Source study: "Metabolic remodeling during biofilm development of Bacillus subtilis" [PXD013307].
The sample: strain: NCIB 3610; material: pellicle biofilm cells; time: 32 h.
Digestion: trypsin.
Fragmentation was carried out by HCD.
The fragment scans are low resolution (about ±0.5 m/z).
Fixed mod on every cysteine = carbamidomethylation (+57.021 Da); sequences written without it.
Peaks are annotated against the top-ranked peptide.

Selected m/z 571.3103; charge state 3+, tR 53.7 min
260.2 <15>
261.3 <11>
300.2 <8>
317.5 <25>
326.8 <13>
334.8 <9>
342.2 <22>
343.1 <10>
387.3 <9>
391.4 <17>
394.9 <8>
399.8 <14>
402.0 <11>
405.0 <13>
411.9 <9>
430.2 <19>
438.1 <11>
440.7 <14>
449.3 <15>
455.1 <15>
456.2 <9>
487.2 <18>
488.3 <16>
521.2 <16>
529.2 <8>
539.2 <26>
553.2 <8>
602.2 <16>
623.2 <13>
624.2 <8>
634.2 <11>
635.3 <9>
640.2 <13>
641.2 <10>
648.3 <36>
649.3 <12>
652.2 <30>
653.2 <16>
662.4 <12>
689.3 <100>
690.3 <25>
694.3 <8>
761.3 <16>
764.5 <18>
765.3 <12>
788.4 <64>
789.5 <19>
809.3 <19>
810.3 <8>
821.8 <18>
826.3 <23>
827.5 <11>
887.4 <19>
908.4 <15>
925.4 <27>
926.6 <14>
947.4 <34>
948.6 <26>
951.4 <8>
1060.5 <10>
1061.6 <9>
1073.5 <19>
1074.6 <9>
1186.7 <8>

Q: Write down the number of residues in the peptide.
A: Length: 15 residues.

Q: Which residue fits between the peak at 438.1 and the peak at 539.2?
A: A gap of 101.1 fits threonine (T), residue mass 101.0.

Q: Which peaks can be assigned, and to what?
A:
ion	m/z
y3 +VLR	387.3
y4 +T	488.3
y5 +C	648.3
y6 +I	761.3
y8 +GE	947.4
y9 +I	1060.5
y14++	788.4
b4	438.1
b5 +T	539.2
b6 +L	652.2
b6++	326.8
b8++ +IG	411.9
b9 +E	951.4
b5-H2O	521.2
b6-H2O	634.2
y5 13C	649.3
b6 13C	653.2
y8 13C	948.6

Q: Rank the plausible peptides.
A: HTAQTLIGEICTVLR
Conf.: confident

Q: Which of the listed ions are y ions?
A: y3, y4, y5, y6, y8, y9 and y14.

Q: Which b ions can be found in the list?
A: b4, b5, b6, b8 and b9.

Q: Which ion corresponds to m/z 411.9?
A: Identity of m/z 411.9: b8++ - the first 8 residues (HTAQTLIG), charge 2+.

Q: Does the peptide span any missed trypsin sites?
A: No missed sites.